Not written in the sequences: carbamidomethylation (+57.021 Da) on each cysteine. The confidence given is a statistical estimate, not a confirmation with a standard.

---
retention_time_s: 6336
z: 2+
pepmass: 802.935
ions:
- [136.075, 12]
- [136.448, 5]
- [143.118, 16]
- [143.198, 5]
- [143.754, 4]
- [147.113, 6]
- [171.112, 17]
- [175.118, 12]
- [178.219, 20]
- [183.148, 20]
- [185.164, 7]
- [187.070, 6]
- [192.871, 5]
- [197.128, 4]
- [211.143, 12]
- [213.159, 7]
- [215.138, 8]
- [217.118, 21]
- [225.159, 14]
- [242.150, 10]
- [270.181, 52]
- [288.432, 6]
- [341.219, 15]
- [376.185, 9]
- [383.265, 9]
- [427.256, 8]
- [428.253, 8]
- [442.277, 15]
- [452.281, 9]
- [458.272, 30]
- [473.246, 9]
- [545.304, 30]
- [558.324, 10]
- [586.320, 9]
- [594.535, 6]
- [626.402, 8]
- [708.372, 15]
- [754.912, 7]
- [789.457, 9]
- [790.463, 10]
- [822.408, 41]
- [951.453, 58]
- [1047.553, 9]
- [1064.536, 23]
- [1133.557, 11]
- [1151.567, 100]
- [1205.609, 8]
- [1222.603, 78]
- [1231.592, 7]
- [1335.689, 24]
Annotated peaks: 175.12 (y(1) +R); 458.27 (y(4) +PVS); 545.30 (y(5) +S); 708.37 (y(6) +Y); 822.41 (y(7) +N); 951.45 (y(8) +E); 1064.54 (y(9) +L); 1151.57 (y(10) +S); 1222.60 (y(11) +A); 1335.69 (y(12) +I); 171.11 (b(2) +GL); 270.18 (b(3) +V); 383.27 (b(4) +I); 1133.56 (y(10)-H2O); 143.12 (a(2)); 185.16 (internal LV-CO); 197.13 (internal PV); 213.16 (internal LV); 136.08 (immonium Y)
Leading candidate: GLVIASLENYSPVSR (99%)
Formula: C71H117N19O23; Theoretical neutral mass: 1603.8570 Da; Cleavages seen: 11 of 14; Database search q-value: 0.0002; Organism: Homo sapiens

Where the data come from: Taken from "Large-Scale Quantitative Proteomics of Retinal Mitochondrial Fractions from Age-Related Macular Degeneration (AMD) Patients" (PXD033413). The sample is from Homo sapiens. Sample conditions: material: retinal pigment epithelium, organelle-enriched fraction; clinical group: early AMD (Minnesota Grading System stage 2). The proteins underwent trypsin digestion. Source instrument: Orbitrap Fusion Lumos.